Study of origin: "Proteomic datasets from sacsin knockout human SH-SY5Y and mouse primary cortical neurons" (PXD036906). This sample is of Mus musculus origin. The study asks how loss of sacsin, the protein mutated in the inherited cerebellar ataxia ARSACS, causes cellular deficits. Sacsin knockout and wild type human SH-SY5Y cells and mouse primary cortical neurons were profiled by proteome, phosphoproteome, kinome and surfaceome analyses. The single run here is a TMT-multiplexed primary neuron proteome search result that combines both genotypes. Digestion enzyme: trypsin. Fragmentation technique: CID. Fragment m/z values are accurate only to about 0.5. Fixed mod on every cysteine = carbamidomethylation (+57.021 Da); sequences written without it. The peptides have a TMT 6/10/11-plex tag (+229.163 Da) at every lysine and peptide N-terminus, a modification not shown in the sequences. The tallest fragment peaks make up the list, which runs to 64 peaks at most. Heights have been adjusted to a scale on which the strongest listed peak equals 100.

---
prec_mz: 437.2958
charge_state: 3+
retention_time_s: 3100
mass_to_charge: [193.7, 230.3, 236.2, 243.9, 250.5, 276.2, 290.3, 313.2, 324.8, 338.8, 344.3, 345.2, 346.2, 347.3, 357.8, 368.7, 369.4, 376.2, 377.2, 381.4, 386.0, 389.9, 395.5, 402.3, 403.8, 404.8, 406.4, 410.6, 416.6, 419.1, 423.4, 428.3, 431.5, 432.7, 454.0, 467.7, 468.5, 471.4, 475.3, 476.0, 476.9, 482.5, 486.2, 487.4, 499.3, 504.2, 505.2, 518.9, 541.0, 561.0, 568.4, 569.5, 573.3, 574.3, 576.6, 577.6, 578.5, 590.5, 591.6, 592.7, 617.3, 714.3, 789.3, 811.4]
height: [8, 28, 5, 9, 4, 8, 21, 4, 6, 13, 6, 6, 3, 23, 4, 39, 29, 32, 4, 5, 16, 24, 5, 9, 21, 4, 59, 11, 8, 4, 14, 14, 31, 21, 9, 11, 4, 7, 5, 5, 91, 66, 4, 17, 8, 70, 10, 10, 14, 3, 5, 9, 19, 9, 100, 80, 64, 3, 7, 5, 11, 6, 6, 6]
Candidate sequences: {"RLPPIQK": 0.99}
Formula: C55[13C]8H110N14[15N]2O13; Monoisotopic mass: 1308.8647 Da; Explained intensity: 28%
Peak annotations:
mz,ion
504.2,y_2
406.4,y_5^2
376.2,y_1
431.5,p-H2O^3
347.3,b_4^2
403.8,b_5^2
386.0,b_1
617.3,y_3
467.7,b_6^2
505.2,y_2 13C
499.3,b_2
193.7,b_1^2
471.4,a_2
714.3,y_4
811.4,y_5
357.8,y_4^2
377.2,y_1 13C